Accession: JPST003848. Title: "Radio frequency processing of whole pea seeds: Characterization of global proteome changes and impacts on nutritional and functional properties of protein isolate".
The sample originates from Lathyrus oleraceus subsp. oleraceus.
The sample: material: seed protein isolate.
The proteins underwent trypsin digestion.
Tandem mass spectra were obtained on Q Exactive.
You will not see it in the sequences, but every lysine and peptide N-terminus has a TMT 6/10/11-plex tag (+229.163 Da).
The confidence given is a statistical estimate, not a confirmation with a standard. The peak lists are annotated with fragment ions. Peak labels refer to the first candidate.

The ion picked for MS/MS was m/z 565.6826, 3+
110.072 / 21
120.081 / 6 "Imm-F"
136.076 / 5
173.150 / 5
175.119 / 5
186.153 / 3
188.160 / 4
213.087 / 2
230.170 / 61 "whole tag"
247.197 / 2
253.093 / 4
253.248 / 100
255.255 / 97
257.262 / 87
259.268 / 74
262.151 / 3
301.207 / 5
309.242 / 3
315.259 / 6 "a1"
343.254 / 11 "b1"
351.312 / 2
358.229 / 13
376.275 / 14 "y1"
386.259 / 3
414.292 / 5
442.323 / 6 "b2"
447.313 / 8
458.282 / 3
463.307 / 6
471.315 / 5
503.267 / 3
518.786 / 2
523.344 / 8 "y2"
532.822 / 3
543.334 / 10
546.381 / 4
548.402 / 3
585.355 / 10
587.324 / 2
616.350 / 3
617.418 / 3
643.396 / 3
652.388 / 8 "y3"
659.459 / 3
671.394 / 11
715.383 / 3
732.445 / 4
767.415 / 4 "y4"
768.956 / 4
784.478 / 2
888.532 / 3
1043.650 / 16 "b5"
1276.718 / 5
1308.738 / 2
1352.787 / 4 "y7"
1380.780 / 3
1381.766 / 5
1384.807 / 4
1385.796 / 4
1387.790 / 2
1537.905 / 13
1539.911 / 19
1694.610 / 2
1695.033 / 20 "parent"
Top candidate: LVKEDEFK
Certainty: strong, 90%
Molecular formula: C70[13C]12H134N13[15N]3O21
Calculated mass: 1694.0223 Da
Precursor error: +2.2 ppm
From protein: EF-hand domain-containing protein (KIW84_074077, A0A9D4VT33)
Location: 313-320
Taxon: Pisum sativum
Precursor neutral mass: 1694.026 Da